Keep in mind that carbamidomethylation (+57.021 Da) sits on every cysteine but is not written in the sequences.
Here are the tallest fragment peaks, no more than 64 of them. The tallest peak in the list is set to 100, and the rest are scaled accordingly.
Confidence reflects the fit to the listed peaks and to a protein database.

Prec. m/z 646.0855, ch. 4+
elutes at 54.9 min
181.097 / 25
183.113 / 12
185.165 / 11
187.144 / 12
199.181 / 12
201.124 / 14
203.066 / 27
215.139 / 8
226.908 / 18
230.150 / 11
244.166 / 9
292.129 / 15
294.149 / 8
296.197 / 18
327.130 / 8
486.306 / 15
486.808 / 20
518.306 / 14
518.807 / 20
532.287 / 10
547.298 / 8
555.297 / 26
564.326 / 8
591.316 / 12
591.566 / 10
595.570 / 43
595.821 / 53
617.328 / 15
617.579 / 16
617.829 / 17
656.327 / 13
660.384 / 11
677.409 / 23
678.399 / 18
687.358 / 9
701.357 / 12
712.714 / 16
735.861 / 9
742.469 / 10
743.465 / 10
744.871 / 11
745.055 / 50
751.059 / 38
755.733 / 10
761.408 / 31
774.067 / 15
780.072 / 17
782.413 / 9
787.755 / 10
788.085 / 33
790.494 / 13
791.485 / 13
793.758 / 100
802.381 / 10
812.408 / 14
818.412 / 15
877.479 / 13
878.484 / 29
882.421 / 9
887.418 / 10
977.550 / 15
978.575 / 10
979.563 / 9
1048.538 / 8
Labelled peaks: 203.066: b2; 547.298: y4-17; 564.326: y4; 595.570: y20^4; 595.821: y20^4 M+1; 617.328: y21^4; 617.579: y21^4 M+1; 617.829: y21^4 M+2; 656.327: b12^2; 660.384: y5-17; 677.409: y5; 761.408: y19^3; 790.494: y6; 793.758: y20^3; 802.381: b14^2; 812.408: b21^3; 887.418: b16-18^2; 978.575: y8
Candidate: DSPGLGYRPRPN(+0.98)YESTLIRFNK
Posterior probability: 75%
Observed mass: 2580.313 Da

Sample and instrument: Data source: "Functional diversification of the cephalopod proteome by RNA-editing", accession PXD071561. Species of origin: Doryteuthis pealeii. Peptides were produced with trypsin as the protease. Measured on Orbitrap Exploris 480 (HCD).